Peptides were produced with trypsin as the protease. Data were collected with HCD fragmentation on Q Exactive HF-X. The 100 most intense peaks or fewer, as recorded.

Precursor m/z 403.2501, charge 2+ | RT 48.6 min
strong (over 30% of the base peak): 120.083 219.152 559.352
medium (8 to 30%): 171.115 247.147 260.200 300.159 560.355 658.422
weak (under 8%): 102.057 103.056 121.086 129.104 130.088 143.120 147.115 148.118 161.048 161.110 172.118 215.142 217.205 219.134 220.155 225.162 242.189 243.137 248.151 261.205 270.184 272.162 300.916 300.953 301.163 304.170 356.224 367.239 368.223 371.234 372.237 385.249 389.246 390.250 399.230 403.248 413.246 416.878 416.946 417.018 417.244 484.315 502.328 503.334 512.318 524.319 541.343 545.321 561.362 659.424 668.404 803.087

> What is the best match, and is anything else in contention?
FVGLELK
Assignment confidence: very high

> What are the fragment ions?
immonium E at 102.057 | immonium F at 120.083 | immonium F 13C at 121.086 | y(1)-H2O at 129.104 | y(1)-NH3 at 130.088 | internal-GL-CO at 143.120 | y(1) at 147.115 | y(1) 13C at 148.118 | internal-GL at 171.115 | internal-GL 13C at 172.118 | internal-LE-CO at 215.142 | a(2) at 219.152 | a(2) 13C at 220.155 | y(2)-H2O at 242.189 | internal-LE at 243.137 | b(2) at 247.147 | b(2) 13C at 248.151 | y(2) at 260.200 | y(2) 13C at 261.205 | internal-VGL at 270.184 | internal-GLE at 300.159 | internal-GLE 13C at 301.163 | b(3) at 304.170 | internal-LEL at 356.224 | y(3)-H2O at 371.234 | y(3)-H2O 13C at 372.237 | y(3) at 389.246 | y(3) 13C at 390.250 | internal-VGLE at 399.230 | prec(2+) at 403.248 | internal-GLEL at 413.246 | y(4)-H2O at 484.315 | y(4) at 502.328 | y(4) 13C at 503.334 | y(5)-H2O at 541.343 | y(5) at 559.352 | y(5) 13C at 560.355 | y(5) 13C2 at 561.362 | y(6) at 658.422 | y(6) 13C at 659.424

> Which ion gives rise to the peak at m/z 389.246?
m/z 389.246 is labelled y(3), which refers to the last 3 residues (ELK), charge 1+.

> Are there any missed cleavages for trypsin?
No site was missed.

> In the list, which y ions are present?
y1, y2, y3, y4, y5 and y6.

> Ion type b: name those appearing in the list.
b2 and b3.